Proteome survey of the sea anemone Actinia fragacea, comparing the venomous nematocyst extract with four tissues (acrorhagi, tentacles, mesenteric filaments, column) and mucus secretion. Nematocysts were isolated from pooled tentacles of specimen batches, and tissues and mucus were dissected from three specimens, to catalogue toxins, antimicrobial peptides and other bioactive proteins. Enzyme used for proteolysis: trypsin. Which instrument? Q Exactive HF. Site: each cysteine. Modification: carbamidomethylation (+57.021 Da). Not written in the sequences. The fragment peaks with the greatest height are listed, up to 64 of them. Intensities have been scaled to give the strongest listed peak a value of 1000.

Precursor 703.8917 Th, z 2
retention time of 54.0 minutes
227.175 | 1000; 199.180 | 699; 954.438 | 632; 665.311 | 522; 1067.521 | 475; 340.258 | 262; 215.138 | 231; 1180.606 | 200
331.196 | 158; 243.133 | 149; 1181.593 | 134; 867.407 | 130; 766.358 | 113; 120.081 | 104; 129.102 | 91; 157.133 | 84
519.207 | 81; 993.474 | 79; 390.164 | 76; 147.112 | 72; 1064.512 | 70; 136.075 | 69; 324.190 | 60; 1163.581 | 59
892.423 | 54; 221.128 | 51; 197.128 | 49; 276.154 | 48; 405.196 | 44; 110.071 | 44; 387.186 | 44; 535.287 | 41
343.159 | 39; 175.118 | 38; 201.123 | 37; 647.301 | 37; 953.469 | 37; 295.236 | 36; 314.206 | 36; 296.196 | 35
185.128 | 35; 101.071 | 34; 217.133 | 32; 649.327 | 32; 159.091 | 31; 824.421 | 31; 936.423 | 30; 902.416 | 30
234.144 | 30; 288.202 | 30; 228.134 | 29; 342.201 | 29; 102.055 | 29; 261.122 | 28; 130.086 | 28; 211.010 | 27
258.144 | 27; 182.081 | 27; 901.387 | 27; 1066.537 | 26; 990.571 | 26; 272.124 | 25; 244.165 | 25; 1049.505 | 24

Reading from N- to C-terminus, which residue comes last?
Residue: lysine (K).

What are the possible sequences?
LLIISTTPYEEK
Match probability: 99%

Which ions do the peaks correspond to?
Imm-E (102.06), y1-H2O (129.10), y1-NH3 (130.09), Imm-Y (136.08), y1 (147.11), a2 (199.18), int(IS) (201.12), b2 (227.18), y2-H2O (258.14), int(PY) (261.12), y2 (276.15), int(IIS-H2O) (296.20), int(IIS) (314.21), b3 (340.26), y3-H2O (387.19), int(PYE) (390.16), y3 (405.20), int(PYEE) (519.21), y5-H2O (647.30), y5 (665.31), y6 (766.36), y7 (867.41), y8-H2O (936.42), y8 (954.44), y9-H2O (1049.51), y9 (1067.52), y10-NH3 (1163.58), y10 (1180.61)

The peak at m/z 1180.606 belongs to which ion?
m/z: 1180.606 | Ion: y10 | Description: the last 10 residues (IISTTPYEEK), charge 1+

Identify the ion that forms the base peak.
Peak m/z 227.175 -> b2: the first 2 residues (LL), charge 1+.